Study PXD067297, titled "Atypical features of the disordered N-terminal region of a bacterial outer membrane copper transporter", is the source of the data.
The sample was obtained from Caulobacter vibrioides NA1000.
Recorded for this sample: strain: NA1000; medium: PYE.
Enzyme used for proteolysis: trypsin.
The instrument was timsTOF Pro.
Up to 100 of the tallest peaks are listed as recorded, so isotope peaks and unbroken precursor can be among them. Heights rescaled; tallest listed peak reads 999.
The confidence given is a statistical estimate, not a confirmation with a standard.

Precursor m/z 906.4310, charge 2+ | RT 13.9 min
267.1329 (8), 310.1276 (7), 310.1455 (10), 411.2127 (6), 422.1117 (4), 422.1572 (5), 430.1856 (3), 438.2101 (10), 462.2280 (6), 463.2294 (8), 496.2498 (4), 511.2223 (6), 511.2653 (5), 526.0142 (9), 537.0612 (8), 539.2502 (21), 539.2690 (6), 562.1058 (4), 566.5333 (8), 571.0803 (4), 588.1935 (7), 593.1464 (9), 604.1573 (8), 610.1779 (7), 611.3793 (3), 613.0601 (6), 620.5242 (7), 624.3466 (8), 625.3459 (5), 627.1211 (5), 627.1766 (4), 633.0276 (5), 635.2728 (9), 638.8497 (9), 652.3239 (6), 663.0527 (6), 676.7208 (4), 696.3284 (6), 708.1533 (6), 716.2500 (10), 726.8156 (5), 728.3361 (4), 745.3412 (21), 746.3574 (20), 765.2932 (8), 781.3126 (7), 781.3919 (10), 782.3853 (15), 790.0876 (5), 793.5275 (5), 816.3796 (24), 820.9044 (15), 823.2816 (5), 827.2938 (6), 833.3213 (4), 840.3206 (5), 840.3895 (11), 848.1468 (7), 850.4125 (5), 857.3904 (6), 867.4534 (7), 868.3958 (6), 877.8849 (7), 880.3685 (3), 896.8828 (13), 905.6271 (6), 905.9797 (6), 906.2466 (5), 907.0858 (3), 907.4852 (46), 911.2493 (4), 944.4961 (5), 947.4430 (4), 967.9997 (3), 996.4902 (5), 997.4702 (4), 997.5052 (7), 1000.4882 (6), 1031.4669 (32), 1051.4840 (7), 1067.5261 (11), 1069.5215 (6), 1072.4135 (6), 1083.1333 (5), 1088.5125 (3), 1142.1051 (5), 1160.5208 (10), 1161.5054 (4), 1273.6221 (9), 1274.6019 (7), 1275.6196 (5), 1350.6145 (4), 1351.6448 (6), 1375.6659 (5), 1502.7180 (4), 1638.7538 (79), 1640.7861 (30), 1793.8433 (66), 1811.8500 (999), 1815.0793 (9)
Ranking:
1. TAHQTIESQAPADTADR (0.90)
PTMs: none
Calculated monoisotopic mass: 1810.8446 Da
Precursor mass error: +1.6 ppm
Bond coverage: 9 of 16
Protein match: Acetolactate synthase (CCNA_02185, A0A0H3CA17)
Taxon: Caulobacter vibrioides
Order taken from the database: T1-H3, P11-D13, T14-R17
Assigned peaks: 310.1455 b3, 438.2101 b4, 462.2280 y4, 539.2502 b5, 624.3466 a6, 625.3459 a6+i, 652.3239 b6, 745.3412 y7, 781.3919 b7, 816.3796 y8, 850.4125 b8-H2O, 868.3958 b8, 1031.4669 y10, 1067.5261 b10, 1160.5208 y11, 1350.6145 b13, 1502.7180 y14, 1811.8500 parent